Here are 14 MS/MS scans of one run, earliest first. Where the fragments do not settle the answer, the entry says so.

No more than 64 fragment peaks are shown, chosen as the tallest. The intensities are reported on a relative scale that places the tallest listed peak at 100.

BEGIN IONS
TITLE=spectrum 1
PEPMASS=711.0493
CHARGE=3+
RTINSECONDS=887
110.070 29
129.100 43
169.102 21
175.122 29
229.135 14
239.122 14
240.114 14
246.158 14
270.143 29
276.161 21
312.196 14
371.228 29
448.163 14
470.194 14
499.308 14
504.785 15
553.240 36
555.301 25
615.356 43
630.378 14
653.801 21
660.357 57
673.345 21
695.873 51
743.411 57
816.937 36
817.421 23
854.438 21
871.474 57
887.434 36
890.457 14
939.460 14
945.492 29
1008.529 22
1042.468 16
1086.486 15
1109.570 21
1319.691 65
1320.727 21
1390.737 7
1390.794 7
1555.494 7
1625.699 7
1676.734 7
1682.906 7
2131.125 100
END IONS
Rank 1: LKEQNQAPITHQQGQALAR
Match confidence: 99%
Precursor mass error: -1.6 ppm
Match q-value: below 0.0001
Peak annotations: 110.07 is immonium H; 175.12 is y1; 246.16 is y2; 371.23 is b3; 555.30 is y10^2; 615.36 is y6; 660.36 is y12^2; 695.87 is y13^2; 743.41 is y7; 816.94 is y15^2; 854.44 is y8-NH3; 871.47 is y8; 945.49 is y17^2; 1008.53 is y9; 1109.57 is y10; 1390.74 is y13; 2131.13 is precursor

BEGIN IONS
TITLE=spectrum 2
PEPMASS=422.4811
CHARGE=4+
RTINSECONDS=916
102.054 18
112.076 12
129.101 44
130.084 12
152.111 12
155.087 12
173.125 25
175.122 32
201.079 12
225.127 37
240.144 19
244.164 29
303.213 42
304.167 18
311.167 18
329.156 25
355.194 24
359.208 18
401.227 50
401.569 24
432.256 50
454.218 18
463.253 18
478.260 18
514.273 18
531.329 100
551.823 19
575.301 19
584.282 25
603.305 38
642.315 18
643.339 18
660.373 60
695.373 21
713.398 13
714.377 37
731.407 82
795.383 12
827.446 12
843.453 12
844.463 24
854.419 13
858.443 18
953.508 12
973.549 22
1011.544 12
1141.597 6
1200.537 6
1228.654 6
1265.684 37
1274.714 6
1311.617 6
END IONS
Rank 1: LQKNTEELAEVERK
Match confidence: 90%
Precursor mass error: +0.3 ppm
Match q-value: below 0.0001
Taxon: Cyprinus carpio
Peak annotations: 102.05 is immonium E; 129.10 is y1-H2O; 130.08 is y1-NH3; 152.11 is y2^2; 225.13 is b2-NH3; 303.21 is y2; 432.26 is y3; 478.26 is y8-H2O^2; 514.27 is b9^2; 531.33 is y4; 643.34 is y5-NH3; 660.37 is y5; 713.40 is y6-H2O; 714.38 is b6; 731.41 is y6; 827.45 is y7-NH3; 973.55 is y8

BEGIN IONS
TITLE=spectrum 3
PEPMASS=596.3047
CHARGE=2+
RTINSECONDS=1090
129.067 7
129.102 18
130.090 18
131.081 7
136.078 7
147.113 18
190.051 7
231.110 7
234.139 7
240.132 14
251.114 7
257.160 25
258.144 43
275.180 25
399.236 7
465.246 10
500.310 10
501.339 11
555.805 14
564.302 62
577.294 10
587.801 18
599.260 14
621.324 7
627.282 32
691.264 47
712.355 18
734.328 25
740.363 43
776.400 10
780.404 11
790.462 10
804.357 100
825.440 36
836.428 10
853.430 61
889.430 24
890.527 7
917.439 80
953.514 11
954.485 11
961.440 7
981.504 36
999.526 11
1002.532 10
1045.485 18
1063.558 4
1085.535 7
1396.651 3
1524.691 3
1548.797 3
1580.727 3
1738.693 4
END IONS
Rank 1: (+42.01)-M(+15.99)DRTELIQK
Match confidence: 99%
Precursor mass error: -1.4 ppm
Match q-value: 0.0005
Peak annotations: 129.10 is y1-H2O; 147.11 is y1; 190.05 is b1; 257.16 is y2-H2O; 258.14 is y2-NH3; 501.34 is y4; 564.30 is precursor-CH4SO^2; 587.80 is precursor-NH3^2; 691.26 is b5; 804.36 is b6; 917.44 is b7; 981.50 is b8-CH4SO; 1045.49 is b8

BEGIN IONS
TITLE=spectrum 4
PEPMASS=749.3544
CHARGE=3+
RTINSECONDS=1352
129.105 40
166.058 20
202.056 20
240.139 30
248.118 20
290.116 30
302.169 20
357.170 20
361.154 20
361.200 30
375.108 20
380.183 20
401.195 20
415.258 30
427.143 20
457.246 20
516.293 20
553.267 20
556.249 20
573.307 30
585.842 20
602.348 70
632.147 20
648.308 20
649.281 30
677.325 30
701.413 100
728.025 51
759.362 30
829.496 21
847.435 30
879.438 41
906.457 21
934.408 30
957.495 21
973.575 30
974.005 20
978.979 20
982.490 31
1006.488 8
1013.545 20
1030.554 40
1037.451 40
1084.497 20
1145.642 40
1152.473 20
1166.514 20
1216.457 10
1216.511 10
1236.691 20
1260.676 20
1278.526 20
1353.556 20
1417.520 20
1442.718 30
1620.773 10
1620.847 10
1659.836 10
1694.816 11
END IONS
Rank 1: AM(+15.99)AAQHNM(+15.99)VDDGSGKVQIWR
Match confidence: 99%
Precursor mass error: +2.0 ppm
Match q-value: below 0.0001
Peak annotations: 290.12 is b3; 361.15 is b4; 361.20 is y2; 415.26 is y6^2; 573.31 is y10^2; 602.35 is y4; 701.41 is y5; 728.03 is precursor-CH4SO^3; 829.50 is y6; 879.44 is y15^2; 934.41 is b18-H2O^2; 973.58 is y8; 978.98 is y17^2; 1013.55 is y9-NH3; 1037.45 is b10-CH4SO; 1152.47 is b11-CH4SO; 1216.46 is b11; 1353.56 is b14-CH4SO; 1417.52 is b14; 1620.77 is y14

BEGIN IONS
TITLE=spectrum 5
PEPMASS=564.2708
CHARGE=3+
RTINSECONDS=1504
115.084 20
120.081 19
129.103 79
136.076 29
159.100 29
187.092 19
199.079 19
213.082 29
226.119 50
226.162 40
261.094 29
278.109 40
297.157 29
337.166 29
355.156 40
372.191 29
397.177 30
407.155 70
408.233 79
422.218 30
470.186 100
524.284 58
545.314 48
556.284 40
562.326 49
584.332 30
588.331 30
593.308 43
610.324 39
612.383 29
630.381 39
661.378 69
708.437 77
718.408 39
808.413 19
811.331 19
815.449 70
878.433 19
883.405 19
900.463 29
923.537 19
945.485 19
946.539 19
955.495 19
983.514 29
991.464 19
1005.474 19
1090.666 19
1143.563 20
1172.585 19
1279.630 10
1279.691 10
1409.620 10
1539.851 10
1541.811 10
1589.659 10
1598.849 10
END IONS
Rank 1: NYEPQEDPGVQSVTK
Match confidence: 90%
Precursor mass error: +3.5 ppm
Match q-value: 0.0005
Peak annotations: 129.10 is y1-H2O; 136.08 is immonium Y; 278.11 is b2; 407.16 is b3; 408.23 is y8^2; 470.19 is internal-PQED; 562.33 is y5; 661.38 is y6; 718.41 is y7; 815.45 is y8

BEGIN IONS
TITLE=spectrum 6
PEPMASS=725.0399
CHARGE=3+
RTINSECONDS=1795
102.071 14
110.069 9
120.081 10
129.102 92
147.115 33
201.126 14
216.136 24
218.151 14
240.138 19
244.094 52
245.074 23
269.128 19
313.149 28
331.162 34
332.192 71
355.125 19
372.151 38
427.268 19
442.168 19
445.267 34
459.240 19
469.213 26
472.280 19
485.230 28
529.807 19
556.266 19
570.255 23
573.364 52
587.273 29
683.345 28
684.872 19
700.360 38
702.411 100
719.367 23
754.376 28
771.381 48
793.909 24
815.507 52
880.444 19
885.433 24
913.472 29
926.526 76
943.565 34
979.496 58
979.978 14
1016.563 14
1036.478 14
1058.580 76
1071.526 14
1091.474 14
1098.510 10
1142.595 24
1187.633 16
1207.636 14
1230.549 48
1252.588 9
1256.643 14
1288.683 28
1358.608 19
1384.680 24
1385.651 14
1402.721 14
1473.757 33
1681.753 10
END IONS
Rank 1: SKDQQLANTEDQLEKINAK
Match confidence: 99%
Precursor mass error: -2.0 ppm
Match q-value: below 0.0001
Peak annotations: 129.10 is y1-H2O; 147.12 is y1; 201.13 is y2-NH3; 216.14 is b2; 218.15 is y2; 244.09 is internal-DQ; 313.15 is b3-H2O; 331.16 is b3; 332.19 is y3; 372.15 is internal-DQQ; 427.27 is y4-H2O; 472.28 is y8^2; 485.23 is b9-NH3^2; 570.26 is b5-NH3; 573.36 is y5; 587.27 is b5; 683.35 is b6-NH3; 700.36 is b6; 702.41 is y6; 719.37 is precursor-NH3^3; 754.38 is b7-NH3; 793.91 is y14^2; 815.51 is y7; 885.43 is b8; 913.47 is y16-NH3^2; 926.53 is y8-NH3; 943.57 is y8; 979.50 is y17^2; 1058.58 is y9; 1098.51 is b10-NH3; 1187.63 is y10; 1230.55 is b11; 1288.68 is y11; 1358.61 is b12; 1384.68 is y12-H2O; 1402.72 is y12; 1473.76 is y13

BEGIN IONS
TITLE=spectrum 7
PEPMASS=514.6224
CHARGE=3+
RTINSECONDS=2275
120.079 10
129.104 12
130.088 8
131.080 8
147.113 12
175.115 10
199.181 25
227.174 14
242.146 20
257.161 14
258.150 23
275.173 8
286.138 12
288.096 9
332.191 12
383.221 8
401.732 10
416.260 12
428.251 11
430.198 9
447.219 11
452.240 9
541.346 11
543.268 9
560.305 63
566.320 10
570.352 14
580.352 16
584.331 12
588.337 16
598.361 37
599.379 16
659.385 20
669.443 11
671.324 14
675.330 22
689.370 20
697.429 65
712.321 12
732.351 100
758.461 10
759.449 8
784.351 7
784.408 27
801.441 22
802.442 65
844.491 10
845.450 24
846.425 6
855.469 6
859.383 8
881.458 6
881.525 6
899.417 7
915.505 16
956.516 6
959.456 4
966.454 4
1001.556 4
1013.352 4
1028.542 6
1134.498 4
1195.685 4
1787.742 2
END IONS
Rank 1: KVEAIGVLGDGDLQK
Match confidence: 99%
Precursor mass error: -0.5 ppm
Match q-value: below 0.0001
Taxon: Cyprinus carpio
Peak annotations: 129.10 is y1-H2O; 130.09 is y1-NH3; 147.11 is y1; 257.16 is y2-H2O; 275.17 is y2; 428.25 is b4; 543.27 is y5-NH3; 560.31 is y5; 580.35 is b6-H2O; 584.33 is y12-H2O^2; 598.36 is b6; 675.33 is y6; 689.37 is b14-H2O^2; 697.43 is b7; 732.35 is y7; 845.45 is y8

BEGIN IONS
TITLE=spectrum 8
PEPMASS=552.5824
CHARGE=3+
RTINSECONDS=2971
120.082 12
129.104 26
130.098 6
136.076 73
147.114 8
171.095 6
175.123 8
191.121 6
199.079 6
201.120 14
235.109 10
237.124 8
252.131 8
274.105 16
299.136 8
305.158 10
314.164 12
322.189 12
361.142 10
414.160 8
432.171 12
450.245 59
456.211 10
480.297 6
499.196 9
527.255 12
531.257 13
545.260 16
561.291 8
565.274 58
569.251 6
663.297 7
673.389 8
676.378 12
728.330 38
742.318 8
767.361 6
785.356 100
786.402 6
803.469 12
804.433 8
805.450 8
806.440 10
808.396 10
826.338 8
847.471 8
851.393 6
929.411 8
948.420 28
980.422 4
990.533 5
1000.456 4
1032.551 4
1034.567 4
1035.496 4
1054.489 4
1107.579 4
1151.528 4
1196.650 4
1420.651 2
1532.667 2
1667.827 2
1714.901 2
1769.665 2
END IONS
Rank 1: ASSGEIYYGYDGAFR
Match confidence: 99%
Precursor mass error: -0.6 ppm
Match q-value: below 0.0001
Peak annotations: 120.08 is immonium F; 136.08 is immonium Y; 274.11 is internal-SGE; 305.16 is y2-NH3; 322.19 is y2; 414.16 is b5-H2O; 432.17 is b5; 450.25 is y4; 527.26 is b6-H2O; 545.26 is b6; 565.27 is y5; 728.33 is y6; 767.36 is y7-H2O; 785.36 is y7; 948.42 is y8

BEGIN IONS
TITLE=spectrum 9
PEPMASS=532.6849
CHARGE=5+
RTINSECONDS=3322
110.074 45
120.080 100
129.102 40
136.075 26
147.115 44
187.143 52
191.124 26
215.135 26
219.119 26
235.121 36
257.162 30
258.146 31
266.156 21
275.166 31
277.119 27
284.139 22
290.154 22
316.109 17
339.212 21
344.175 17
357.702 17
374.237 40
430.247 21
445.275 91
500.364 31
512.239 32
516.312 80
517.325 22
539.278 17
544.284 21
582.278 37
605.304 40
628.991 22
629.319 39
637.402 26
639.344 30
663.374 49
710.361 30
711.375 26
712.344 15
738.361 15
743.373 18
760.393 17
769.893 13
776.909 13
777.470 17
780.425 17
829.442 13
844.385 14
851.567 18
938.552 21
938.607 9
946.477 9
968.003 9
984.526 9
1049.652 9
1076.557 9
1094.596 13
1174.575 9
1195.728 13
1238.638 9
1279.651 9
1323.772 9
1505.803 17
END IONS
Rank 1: KKM(+15.99)NELGEEVKPHFEAIFAAVQK
Match confidence: 90%
Precursor mass error: +1.6 ppm
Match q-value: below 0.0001
Peak annotations: 110.07 is immonium H; 120.08 is immonium F; 129.10 is b2^2; 147.12 is y1; 257.16 is y2-H2O; 258.15 is y2-NH3; 275.17 is y2; 374.24 is y3; 445.28 is y4; 516.31 is y5; 629.32 is b5-H2O; 663.37 is y6; 743.37 is b6-NH3; 760.39 is b6; 946.48 is b8; 1174.58 is b10

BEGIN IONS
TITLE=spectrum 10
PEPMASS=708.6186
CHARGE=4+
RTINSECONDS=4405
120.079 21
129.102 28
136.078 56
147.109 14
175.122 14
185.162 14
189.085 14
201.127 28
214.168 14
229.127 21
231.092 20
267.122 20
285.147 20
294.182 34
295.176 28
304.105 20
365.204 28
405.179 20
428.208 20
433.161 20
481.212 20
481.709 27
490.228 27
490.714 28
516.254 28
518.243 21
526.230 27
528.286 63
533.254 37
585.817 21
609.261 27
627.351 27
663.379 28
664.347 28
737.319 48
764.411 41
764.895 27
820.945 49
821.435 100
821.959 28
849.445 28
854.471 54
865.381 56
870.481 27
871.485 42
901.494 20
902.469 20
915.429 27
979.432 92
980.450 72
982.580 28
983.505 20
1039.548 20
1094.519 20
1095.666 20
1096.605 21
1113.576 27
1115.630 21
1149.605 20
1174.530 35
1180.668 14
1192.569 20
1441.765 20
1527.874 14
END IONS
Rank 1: VENHEGAQNLVISDTELKQVVYAFK
Match confidence: 99%
Precursor mass error: -1.7 ppm
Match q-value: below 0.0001
Peak annotations: 120.08 is immonium F; 129.10 is y1-H2O; 136.08 is immonium Y; 201.13 is a2; 294.18 is y2; 481.21 is b9-H2O^2; 481.71 is b9-NH3^2; 528.29 is y4; 609.26 is b5; 627.35 is y5; 663.38 is y11^2; 737.32 is b7; 764.41 is y13^2; 820.95 is y14^2; 854.47 is y7; 865.38 is b8; 870.48 is y15^2; 979.43 is b9; 982.58 is y8; 1039.55 is y18-NH3^2; 1095.67 is y9; 1174.53 is b11-NH3

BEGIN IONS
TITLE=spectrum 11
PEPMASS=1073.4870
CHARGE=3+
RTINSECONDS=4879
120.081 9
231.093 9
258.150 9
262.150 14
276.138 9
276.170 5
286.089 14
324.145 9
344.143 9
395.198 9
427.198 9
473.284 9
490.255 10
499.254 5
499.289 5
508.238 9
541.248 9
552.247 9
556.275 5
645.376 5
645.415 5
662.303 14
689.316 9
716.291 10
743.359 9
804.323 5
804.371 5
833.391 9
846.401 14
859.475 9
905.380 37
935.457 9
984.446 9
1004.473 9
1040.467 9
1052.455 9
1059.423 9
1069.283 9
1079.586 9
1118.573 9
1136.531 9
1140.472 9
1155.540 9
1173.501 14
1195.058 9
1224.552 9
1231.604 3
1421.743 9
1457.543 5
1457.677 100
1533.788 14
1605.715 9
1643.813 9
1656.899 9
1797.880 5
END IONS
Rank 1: QAEFQELDDPVEC(+57.02)TVPEINVNEGDIDSR
Match confidence: 90%
Precursor mass error: +1.1 ppm
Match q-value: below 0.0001
Peak annotations: 120.08 is immonium F; 262.15 is y2; 344.14 is internal-LDD; 490.26 is y4; 662.30 is y6; 716.29 is b6-NH3; 846.40 is b7; 905.38 is y8; 1004.47 is y9; 1059.42 is b9-NH3; 1173.50 is b10; 1231.60 is y11; 1457.68 is y13

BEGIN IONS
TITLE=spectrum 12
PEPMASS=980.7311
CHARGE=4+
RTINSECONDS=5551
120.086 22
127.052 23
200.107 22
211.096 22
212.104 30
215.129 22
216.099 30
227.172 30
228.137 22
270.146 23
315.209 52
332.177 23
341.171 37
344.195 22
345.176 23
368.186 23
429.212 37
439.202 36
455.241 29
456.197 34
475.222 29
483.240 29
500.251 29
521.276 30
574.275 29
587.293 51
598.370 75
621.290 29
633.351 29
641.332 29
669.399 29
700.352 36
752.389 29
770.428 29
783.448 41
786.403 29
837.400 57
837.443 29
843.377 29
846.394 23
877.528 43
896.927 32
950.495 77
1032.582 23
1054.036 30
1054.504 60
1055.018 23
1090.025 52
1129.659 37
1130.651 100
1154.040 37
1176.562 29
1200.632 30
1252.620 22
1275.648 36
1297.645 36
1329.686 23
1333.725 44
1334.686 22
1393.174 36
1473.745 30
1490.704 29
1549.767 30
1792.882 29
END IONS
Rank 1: GSTLSQIYSSLGYSGLQASQVNEGYEHLIHMLGHSR
Match confidence: 90%
Precursor mass error: -0.2 ppm
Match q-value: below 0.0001
Peak annotations: 127.05 is b2-H2O; 200.11 is y3^2; 439.20 is y4-NH3; 574.28 is b6; 700.35 is y6; 837.40 is y7; 896.93 is y15^2; 950.50 is y8; 1200.63 is y10; 1329.69 is y11; 1549.77 is y13; 1792.88 is y15

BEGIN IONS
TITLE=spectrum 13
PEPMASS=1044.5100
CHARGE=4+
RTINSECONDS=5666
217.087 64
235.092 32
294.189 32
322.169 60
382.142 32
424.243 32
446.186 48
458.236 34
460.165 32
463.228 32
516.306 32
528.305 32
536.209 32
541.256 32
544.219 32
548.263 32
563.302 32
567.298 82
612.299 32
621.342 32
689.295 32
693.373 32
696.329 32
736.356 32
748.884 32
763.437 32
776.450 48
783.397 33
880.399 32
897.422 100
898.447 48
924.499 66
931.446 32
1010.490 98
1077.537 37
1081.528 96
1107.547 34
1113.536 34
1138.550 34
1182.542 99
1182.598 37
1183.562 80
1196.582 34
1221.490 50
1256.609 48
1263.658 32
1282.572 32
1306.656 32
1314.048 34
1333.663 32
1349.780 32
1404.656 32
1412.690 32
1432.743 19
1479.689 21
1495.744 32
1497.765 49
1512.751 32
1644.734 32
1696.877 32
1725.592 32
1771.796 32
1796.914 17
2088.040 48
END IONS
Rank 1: AALPSHVVTM(+15.99)LDNFPTNLHPMSQFSAAVTALNSESSFAR
Match confidence: 50%
Other candidates: AALPSHVVTMLDNFPTNLHPM(+15.99)SQFSAAVTALNSESSFAR, 10%
The site of the modification is ambiguous.
Peak annotations (best match): 463.23 is y4-NH3; 541.26 is y10^2; 567.30 is y5; 696.33 is y6; 897.42 is y8; 1010.49 is y9; 1077.54 is b20-H2O^2; 1081.53 is y10; 1182.60 is y11; 1495.74 is b14-NH3; 1512.75 is b14

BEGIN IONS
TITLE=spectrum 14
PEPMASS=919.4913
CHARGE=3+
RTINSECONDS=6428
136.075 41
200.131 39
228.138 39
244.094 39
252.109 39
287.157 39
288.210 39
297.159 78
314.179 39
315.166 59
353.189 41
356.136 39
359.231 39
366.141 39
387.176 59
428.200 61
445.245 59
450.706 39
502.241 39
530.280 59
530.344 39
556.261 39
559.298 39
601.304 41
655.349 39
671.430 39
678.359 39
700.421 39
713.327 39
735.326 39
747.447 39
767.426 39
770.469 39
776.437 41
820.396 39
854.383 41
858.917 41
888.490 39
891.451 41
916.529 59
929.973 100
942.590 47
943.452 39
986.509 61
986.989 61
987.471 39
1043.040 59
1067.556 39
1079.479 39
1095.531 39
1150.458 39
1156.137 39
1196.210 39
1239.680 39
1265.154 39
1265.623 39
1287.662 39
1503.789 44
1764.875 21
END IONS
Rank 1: NLSMLIILPEEIEDETTGLQKLEK
Match confidence: 90%
Precursor mass error: -1.6 ppm
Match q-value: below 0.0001
Peak annotations: 228.14 is b2; 297.16 is b3-H2O; 315.17 is b3; 428.20 is b4-H2O; 445.25 is internal-LSML; 559.30 is b5; 655.35 is b6-NH3; 916.53 is y8; 929.97 is y16^2; 986.51 is y17^2; 1043.04 is y18^2; 1156.14 is y20^2; 1265.15 is y22^2; 1503.79 is y13

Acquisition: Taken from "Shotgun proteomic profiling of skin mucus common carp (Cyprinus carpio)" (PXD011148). This sample is of Cyprinus carpio origin. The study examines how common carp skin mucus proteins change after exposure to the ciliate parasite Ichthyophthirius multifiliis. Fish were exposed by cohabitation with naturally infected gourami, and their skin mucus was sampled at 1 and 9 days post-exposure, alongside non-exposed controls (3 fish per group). The sample: material: skin mucus; treatment: Ichthyophthirius multifiliis exposure by cohabitation; time: 1 day post-exposure; group: exposed 1 day. Peptides were produced with trypsin as the protease. Recorded on TripleTOF 5600.